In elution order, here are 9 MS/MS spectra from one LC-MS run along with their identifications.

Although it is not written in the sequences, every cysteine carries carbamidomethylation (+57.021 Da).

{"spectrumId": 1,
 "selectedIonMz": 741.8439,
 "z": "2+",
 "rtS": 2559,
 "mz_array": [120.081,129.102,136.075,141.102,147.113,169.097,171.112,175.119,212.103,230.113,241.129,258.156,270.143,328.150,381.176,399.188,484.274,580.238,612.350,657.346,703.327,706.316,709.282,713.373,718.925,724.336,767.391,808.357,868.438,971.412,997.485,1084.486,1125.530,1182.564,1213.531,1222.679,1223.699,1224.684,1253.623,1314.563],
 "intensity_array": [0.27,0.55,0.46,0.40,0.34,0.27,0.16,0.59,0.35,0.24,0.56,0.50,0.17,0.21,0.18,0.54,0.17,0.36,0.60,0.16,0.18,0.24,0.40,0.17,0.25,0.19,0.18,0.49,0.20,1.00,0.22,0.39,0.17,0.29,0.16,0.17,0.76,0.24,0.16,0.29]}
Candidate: APTEIYVEGSCEK
Assignment confidence: 99%
Mods: only the fixed ones
Calculated monoisotopic mass: 1481.6708 Da
Bond coverage: 9 of 12
Measured neutral mass: 1481.673 Da
Fragment ions: 129.102 y1-H2O | 136.075 immonium Y | 141.102 a2 | 147.113 y1 | 169.097 b2 | 270.143 b3 | 328.150 internal PTE | 381.176 b4-H2O | 399.188 b4 | 580.238 y5 | 706.316 y12++ | 709.282 y6 | 808.357 y7 | 971.412 y8 | 1084.486 y9 | 1213.531 y10 | 1314.563 y11

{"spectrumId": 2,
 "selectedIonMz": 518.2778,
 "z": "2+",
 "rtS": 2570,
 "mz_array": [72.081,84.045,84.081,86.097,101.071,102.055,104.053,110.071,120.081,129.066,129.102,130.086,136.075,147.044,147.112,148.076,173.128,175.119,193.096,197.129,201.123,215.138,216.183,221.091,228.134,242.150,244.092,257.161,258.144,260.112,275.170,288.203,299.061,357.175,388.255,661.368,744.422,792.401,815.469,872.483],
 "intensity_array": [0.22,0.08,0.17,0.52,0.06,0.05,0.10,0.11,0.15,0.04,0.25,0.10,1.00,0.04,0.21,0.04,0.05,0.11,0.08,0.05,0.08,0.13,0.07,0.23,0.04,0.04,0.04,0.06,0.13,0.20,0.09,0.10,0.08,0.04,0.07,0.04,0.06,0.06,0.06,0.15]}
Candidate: YGADQLIQK
Assignment confidence: 99%
Mods: none
Calculated monoisotopic mass: 1034.5397 Da
Bond coverage: 6 of 8
Measured neutral mass: 1034.541 Da
Fragment ions: 84.045 immonium Q-NH3 | 84.081 immonium K-NH3 | 86.097 immonium L/I | 101.071 immonium Q | 129.066 internal GA | 129.102 y1-H2O | 130.086 y1-NH3 | 136.075 immonium Y | 147.112 y1 | 193.096 a2 | 221.091 b2 | 242.150 internal QL | 244.092 internal DQ | 257.161 y2-H2O | 258.144 y2-NH3 | 275.170 y2 | 357.175 internal DQL | 388.255 y3 | 744.422 y6 | 815.469 y7 | 872.483 y8

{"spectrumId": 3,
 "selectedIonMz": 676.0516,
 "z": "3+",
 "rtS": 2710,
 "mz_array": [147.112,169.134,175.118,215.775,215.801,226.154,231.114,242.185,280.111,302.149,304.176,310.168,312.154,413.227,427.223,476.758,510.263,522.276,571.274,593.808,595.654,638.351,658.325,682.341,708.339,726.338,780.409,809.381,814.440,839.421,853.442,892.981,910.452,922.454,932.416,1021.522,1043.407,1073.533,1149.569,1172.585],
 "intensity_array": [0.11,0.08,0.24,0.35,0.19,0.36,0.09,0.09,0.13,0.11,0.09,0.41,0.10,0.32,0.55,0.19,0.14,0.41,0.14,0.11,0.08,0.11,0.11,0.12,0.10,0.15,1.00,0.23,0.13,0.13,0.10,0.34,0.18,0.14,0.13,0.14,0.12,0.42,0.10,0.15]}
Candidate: IKPKPVDVQVITHHMQR
Assignment confidence: 98%
Mods: none
Calculated monoisotopic mass: 2025.1306 Da
Bond coverage: 11 of 16
Measured neutral mass: 2025.133 Da
Fragment ions: 175.118 y1 | 242.185 b2 | 312.154 internal PVD | 571.274 y4 | 595.654 y15+++ | 638.351 y16+++ | 682.341 y11++ | 708.339 y5 | 780.409 y13++ | 809.381 y6 | 892.981 y15++ | 922.454 y7 | 1021.522 y8 | 1149.569 y9

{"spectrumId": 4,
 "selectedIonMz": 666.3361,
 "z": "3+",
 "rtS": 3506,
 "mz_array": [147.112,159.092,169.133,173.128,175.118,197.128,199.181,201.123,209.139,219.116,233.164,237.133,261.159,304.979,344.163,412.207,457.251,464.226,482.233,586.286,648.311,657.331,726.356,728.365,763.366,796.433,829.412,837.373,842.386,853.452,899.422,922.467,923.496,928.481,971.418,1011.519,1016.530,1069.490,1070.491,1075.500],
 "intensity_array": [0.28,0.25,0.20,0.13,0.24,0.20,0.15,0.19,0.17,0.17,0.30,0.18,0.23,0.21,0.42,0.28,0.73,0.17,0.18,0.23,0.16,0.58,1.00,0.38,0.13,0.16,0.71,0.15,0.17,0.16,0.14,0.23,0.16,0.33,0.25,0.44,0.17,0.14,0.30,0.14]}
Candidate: HVTGSPFPVM[+15.9949]VTAAEPANR
Assignment confidence: 99%
Mods: oxidation on M10
Calculated monoisotopic mass: 1995.9836 Da
Bond coverage: 12 of 18
Measured neutral mass: 1995.986 Da
Fragment ions: 169.133 internal PV-CO | 173.128 internal VT-CO | 175.118 y1 | 197.128 internal PV | 201.123 internal VT | 209.139 a2 | 237.133 b2 | 344.163 internal PVM[+15.9949] | 412.207 b8++ | 457.251 y4 | 464.226 b5-H2O | 482.233 b5 | 586.286 y5 | 657.331 y6 | 726.356 b7 | 728.365 y7 | 829.412 y8 | 922.467 b9 | 928.481 y9 | 1011.519 y10-CH4SO

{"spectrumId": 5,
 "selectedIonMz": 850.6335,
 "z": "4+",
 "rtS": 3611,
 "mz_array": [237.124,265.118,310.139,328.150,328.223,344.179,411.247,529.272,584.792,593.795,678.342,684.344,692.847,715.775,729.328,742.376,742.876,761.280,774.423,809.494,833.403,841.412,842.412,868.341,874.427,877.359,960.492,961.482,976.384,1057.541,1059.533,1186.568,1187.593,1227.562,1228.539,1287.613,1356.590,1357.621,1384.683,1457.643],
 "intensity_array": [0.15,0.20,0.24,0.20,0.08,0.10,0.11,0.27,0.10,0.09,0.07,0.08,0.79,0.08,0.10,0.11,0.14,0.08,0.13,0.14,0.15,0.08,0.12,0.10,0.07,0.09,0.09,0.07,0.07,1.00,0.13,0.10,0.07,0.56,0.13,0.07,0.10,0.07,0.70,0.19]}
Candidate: TEIDCKDNGDGSCSITYVPTEPGEYTVHVR
Assignment confidence: 90%
Mods: only the fixed ones
Calculated monoisotopic mass: 3398.5031 Da
Bond coverage: 11 of 29
Measured neutral mass: 3398.505 Da
Fragment ions: 237.124 internal TY-CO | 265.118 internal TY | 310.139 internal PTE-H2O | 328.150 internal PTE | 344.179 b3 | 411.247 y3 | 529.272 y9++ | 584.792 y10-H2O++ | 593.795 y10++ | 684.344 y12-NH3++ | 692.847 y12++ | 729.328 b6-H2O | 742.376 y13++ | 742.876 y13++ iso1 | 761.280 b14-H2O++ | 774.423 y6 | 868.341 b16-H2O++ | 874.427 y15++ | 877.359 b16++ | 960.492 y8 | 1057.541 y9 | 1186.568 y10 | 1287.613 y11 | 1384.683 y12

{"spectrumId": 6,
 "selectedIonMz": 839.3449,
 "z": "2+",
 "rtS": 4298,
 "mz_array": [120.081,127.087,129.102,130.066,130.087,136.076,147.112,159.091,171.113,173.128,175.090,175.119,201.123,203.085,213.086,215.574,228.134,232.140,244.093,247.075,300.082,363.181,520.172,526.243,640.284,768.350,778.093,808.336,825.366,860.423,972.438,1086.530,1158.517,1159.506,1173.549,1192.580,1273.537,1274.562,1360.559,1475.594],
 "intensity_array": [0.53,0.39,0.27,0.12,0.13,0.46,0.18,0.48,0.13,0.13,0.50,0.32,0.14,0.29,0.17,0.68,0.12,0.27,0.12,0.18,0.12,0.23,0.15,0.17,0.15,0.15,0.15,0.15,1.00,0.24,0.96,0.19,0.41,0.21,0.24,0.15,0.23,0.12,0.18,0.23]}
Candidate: AMDSDWFGQNYMGR
Assignment confidence: 99%
Mods: none
Calculated monoisotopic mass: 1676.6712 Da
Bond coverage: 12 of 13
Measured neutral mass: 1676.675 Da
Fragment ions: 120.081 immonium F | 136.076 immonium Y | 159.091 immonium W | 175.090 a2 | 175.119 y1 | 203.085 b2 | 232.140 y2 | 247.075 internal MD | 363.181 y3 | 520.172 b5 | 526.243 y4 | 640.284 y5 | 768.350 y6 | 808.336 y7-NH3 | 825.366 y7 | 972.438 y8 | 1158.517 y9 | 1273.537 y10 | 1360.559 y11 | 1475.594 y12

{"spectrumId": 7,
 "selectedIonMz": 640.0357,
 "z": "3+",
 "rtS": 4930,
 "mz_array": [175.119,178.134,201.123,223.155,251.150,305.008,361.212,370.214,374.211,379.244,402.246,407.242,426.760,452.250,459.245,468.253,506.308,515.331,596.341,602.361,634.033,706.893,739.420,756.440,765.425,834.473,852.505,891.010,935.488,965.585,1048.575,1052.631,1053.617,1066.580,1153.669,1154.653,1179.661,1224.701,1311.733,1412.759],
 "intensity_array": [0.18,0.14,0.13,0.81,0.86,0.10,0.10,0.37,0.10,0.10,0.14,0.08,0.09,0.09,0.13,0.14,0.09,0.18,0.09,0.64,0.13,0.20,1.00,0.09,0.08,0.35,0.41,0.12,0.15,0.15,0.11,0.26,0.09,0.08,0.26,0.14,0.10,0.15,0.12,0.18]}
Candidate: HLGVVTSATSLIHSLVQR
Assignment confidence: 99%
Mods: none
Calculated monoisotopic mass: 1917.0796 Da
Bond coverage: 15 of 17
Measured neutral mass: 1917.085 Da
Fragment ions: 175.119 y1 | 201.123 internal VT | 223.155 a2 | 251.150 b2 | 361.212 y6-H2O++ | 370.214 y6++ | 374.211 b8-H2O++ | 379.244 a4 | 402.246 y3 | 407.242 b4 | 426.760 y7++ | 468.253 b10-H2O++ | 506.308 b5 | 515.331 y4 | 602.361 y5 | 634.033 p-H2O+++ | 706.893 y13++ | 739.420 y6 | 756.440 y14++ | 765.425 b8 | 834.473 y16++ | 852.505 y7 | 891.010 y17++ | 935.488 b10-H2O | 965.585 y8 | 1048.575 b11-H2O | 1052.631 y9 | 1066.580 b11 | 1153.669 y10 | 1179.661 b12 | 1224.701 y11 | 1311.733 y12 | 1412.759 y13

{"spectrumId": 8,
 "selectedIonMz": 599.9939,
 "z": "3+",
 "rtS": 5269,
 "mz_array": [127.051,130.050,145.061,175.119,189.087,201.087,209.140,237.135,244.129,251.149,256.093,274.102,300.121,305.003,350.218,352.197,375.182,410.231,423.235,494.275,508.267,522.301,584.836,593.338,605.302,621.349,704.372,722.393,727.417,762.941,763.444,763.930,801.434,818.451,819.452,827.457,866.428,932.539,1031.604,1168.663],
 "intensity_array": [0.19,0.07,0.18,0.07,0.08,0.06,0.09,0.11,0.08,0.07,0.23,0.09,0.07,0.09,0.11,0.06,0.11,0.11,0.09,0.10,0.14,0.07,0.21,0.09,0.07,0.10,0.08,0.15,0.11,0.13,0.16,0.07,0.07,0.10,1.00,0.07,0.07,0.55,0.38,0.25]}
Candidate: GSEAATIHVLPTLWFR
Assignment confidence: 99%
Mods: none
Calculated monoisotopic mass: 1796.9574 Da
Bond coverage: 11 of 15
Measured neutral mass: 1796.960 Da
Fragment ions: 127.051 b2-H2O | 145.061 b2 | 175.119 y1 | 201.087 internal EA | 209.140 internal HV-CO | 237.135 internal HV | 244.129 internal AAT | 251.149 internal IH | 256.093 b3-H2O | 274.102 b3 | 350.218 internal IHV | 352.197 internal TIH | 375.182 b8-H2O++ | 410.231 y6++ | 423.235 internal ATIH | 508.267 y3 | 584.836 y9++ | 621.349 y4 | 722.393 y5 | 727.417 y12++ | 762.941 y13++ | 763.444 y13++ iso1 | 801.434 y6-H2O | 818.451 y14-H2O++ | 819.452 y6 | 827.457 y14++ | 866.428 b9 | 932.539 y7 | 1031.604 y8 | 1168.663 y9

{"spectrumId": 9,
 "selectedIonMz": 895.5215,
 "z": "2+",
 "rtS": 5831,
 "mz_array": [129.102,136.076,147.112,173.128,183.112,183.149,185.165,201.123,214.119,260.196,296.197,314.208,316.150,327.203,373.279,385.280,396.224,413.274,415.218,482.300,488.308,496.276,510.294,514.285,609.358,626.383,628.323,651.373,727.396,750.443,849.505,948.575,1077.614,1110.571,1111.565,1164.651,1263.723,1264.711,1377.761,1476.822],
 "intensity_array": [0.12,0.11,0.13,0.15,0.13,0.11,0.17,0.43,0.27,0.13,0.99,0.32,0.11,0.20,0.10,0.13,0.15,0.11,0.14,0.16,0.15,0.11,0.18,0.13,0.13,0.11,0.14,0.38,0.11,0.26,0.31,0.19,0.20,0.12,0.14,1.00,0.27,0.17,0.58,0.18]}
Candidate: LSLVNVSEVVVYDIIK
Assignment confidence: 99%
Mods: none
Calculated monoisotopic mass: 1789.0237 Da
Bond coverage: 14 of 15
Measured neutral mass: 1789.028 Da
Fragment ions: 129.102 y1-H2O | 136.076 immonium Y | 147.112 y1 | 173.128 a2 | 183.112 b2-H2O | 201.123 b2 | 214.119 internal VN | 260.196 y2 | 296.197 b3-H2O | 314.208 b3 | 316.150 internal VSE | 327.203 internal LVN | 373.279 y3 | 385.280 a4 | 413.274 b4 | 415.218 internal VSEV | 488.308 y4 | 510.294 b5-NH3 | 609.358 b6-NH3 | 626.383 b6 | 651.373 y5 | 750.443 y6 | 849.505 y7 | 948.575 y8 | 1077.614 y9 | 1164.651 y10 | 1263.723 y11 | 1377.761 y12 | 1476.822 y13

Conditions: Cleavage enzyme: trypsin. The peptide ions were fragmented by HCD; the mass spectrometer was Q Exactive HF-X.